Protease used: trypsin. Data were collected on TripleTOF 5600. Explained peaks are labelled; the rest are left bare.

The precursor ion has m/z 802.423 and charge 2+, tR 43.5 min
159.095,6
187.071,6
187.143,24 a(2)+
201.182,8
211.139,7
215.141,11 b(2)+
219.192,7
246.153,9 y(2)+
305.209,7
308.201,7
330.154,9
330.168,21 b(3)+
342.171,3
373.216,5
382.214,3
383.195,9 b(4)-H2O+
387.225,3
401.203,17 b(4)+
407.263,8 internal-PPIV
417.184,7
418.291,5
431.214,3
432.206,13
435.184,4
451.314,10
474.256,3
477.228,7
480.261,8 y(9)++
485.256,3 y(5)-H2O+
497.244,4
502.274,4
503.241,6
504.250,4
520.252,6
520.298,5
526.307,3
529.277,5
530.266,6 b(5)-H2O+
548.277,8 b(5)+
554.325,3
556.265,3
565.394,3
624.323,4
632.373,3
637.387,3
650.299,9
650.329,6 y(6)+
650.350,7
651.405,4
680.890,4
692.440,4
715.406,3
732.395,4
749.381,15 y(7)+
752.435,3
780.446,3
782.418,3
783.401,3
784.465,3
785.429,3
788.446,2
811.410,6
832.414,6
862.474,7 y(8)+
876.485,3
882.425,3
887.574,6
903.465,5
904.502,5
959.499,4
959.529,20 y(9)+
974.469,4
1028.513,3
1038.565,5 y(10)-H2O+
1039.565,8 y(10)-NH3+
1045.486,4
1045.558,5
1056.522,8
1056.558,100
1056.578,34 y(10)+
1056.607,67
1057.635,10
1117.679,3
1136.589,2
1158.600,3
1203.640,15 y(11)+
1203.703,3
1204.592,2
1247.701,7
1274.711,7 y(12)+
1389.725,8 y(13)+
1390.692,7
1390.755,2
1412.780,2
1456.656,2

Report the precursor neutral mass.
1602.831 Da, from (m/z − 1.00728) × 2.

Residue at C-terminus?
That is arginine (R).

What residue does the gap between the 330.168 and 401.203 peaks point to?
The residue matching the gap of 71.035 is alanine (A), residue mass 71.037.

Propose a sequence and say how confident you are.
  TLDAFPPIVFAGEAR - confident, 99%

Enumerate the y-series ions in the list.
y2, y6, y7, y8, y9, y10, y11, y12 and y13.

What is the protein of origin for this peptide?
Phospho-2-dehydro-3-deoxyheptonate aldolase (Ahy_B07g086167, A0A444Y924), residues 117 to 131 (shared; other genes: 1).